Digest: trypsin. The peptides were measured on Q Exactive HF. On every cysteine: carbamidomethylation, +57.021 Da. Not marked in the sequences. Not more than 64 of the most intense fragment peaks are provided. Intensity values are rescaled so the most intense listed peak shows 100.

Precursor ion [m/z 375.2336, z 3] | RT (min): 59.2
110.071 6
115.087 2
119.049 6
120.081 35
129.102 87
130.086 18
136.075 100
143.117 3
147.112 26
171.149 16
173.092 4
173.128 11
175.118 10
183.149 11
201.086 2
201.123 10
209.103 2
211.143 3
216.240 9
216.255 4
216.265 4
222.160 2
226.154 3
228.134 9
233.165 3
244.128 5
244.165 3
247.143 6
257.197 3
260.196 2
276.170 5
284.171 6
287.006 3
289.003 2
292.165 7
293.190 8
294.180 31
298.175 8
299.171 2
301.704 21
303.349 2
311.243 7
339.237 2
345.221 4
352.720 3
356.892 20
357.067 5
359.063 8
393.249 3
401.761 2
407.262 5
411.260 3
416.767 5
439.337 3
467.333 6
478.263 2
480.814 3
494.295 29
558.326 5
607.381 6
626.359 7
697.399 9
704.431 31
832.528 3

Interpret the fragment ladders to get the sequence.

In neutral form, the 3+ precursor at m/z 375.2336 has a mass of 1122.679 Da.

y ladder, starting at 19.018 for water plus a proton, read from the C-terminus:
y1 147.112: +128.094 = K
y2 294.180: +147.068 = F
y3 407.262: +113.082 = L/I
y4 494.295: +87.033 = S
y5 607.381: +113.086 = L/I
y6 704.431: +97.050 = P
y7 832.528: +128.097 = K
Remainder from the last y ion to MH+: 291.16 = a gap consistent with K + Y

So far the sequence reads {291.16}KPLSLFK, with masses in place of the unread parts. Any L could be I.

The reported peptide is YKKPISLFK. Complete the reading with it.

- YK: calculated 291.158, observed 291.16
Total: 1122.680 Da calculated, 1122.679 Da from the precursor.

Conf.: 99%
Labelled peaks:
m/z 120.081: Imm-F
m/z 129.102: y(1)-H2O
m/z 130.086: y(1)-NH3
m/z 136.075: Imm-Y
m/z 147.112: y(1)
m/z 173.128: int(IS-CO)
m/z 183.149: int(PI-CO)
m/z 201.123: int(IS)
m/z 211.143: int(PI)
m/z 226.154: int(KP)
m/z 257.197: int(KK)
m/z 276.170: y(2)-H2O
m/z 292.165: b(2)
m/z 294.180: y(2)
m/z 298.175: int(PIS)
m/z 339.237: int(KPI)
m/z 352.720: y(6)^2
m/z 407.262: y(3)
m/z 411.260: int(PISL)
m/z 416.767: y(7)^2
m/z 467.333: int(KKPI)
m/z 480.814: y(8)^2
m/z 494.295: y(4)
m/z 558.326: int(PISLF)
m/z 607.381: y(5)
m/z 704.431: y(6)
m/z 832.528: y(7)